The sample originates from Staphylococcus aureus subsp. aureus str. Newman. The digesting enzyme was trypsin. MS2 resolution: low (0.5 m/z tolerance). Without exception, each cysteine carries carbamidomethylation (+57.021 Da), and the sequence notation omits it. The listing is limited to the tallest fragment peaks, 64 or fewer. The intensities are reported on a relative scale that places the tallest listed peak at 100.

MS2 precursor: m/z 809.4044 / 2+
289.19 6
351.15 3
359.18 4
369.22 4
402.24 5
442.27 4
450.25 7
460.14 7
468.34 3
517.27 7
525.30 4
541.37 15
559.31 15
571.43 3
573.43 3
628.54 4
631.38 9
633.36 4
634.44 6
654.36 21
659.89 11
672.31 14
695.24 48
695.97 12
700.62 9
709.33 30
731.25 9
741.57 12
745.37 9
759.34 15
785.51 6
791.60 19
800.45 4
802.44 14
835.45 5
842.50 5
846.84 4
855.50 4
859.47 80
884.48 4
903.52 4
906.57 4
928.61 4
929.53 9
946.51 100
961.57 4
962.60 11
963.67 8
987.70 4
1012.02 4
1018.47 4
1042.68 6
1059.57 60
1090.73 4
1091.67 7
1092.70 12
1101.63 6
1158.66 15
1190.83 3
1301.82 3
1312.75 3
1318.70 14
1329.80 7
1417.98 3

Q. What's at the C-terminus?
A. R = arginine.

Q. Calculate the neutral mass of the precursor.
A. 1616.794 Da, calculated as (m/z − 1.00728) × 2.

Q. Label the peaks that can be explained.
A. 946.51 is y9; 859.47 is y8; 1059.57 is y10; 709.33 is y13 2+; 654.36 is b6-H2O; 541.37 is b5-H2O; 1158.66 is y11; 759.34 is b7 or y14 2+; 559.31 is b5; 802.44 is y7; 1318.70 is y12; 672.31 is b6; 741.57 is b7-H2O; 659.89 is y12 2+; 700.62 is y13-H2O 2+; 929.53 is y9-NH3; 631.38 is y5; 745.37 is y6; 460.14 is b4; 517.27 is y4; 1329.80 is b13; 1101.63 is b11; 289.19 is y2; 402.24 is y3; 842.50 is y8-NH3; 855.50 is b9-H2O; 442.27 is b4-H2O; 800.45 is precursor-H2O 2+; 928.61 is y9-H2O; 1312.75 is b13-NH3

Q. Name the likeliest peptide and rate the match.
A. TVVCVISGGNNDINR (high)

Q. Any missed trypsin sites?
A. Zero missed sites.

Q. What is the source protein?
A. L-threonine dehydratase biosynthetic IlvA (ilvA, Q99SJ1), residues 309 to 323.

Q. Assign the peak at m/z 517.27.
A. m/z 517.27 is identified as y4, representing the last 4 residues (DINR), charge 1+.